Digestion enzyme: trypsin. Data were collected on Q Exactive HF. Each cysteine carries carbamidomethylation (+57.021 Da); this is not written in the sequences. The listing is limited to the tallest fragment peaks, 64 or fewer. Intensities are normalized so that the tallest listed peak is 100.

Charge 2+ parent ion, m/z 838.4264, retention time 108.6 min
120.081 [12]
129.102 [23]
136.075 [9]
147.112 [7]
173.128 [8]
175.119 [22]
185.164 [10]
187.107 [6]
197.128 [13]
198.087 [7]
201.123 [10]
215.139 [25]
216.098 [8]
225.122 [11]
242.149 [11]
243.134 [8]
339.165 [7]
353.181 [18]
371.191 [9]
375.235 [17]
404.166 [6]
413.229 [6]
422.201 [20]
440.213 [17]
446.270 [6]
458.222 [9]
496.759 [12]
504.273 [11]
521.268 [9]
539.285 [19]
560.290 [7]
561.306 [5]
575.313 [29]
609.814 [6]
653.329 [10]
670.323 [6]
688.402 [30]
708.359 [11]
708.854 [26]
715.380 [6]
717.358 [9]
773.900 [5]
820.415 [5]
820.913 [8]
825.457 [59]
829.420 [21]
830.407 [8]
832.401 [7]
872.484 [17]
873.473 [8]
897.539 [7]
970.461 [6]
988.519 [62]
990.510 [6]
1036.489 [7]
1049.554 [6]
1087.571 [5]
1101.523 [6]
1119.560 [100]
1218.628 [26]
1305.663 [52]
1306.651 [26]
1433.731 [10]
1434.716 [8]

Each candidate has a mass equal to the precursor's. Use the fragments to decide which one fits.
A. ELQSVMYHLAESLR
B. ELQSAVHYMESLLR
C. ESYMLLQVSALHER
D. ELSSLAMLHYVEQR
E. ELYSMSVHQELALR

Option: A; peptide: ELQSVMYHLAESLR.

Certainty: near certain
Matched peaks: 1119.560 is y9, 988.519 is y8, 825.457 is y7, 1305.663 is y11, 688.402 is y6, 575.313 is y5, 1218.628 is y10, 708.854 is y12-NH3²⁺, 215.139 is a2, 175.119 is y1, 829.420 is precursor-H2O²⁺, 539.285 is b5-H2O, 353.181 is b3-H2O, 375.235 is y3, 440.213 is b4-H2O, 708.359 is y12-H2O²⁺, 242.149 is internal LQ, 504.273 is y4, 225.122 is b2-H2O, 1433.731 is y12, 653.329 is y11²⁺, 201.123 is internal SL, 717.358 is y12²⁺, 371.191 is b3, 458.222 is b4, 136.075 is imm(Y), 243.134 is b2, 216.098 is internal QS, 173.128 is internal SL-CO, 198.087 is internal QS-H2O, 560.290 is y9²⁺, 413.229 is y7²⁺, 670.323 is b6-H2O, 1101.523 is b9, 187.107 is internal SV, 970.461 is b8-H2O, 609.814 is y10²⁺, 773.900 is y13²⁺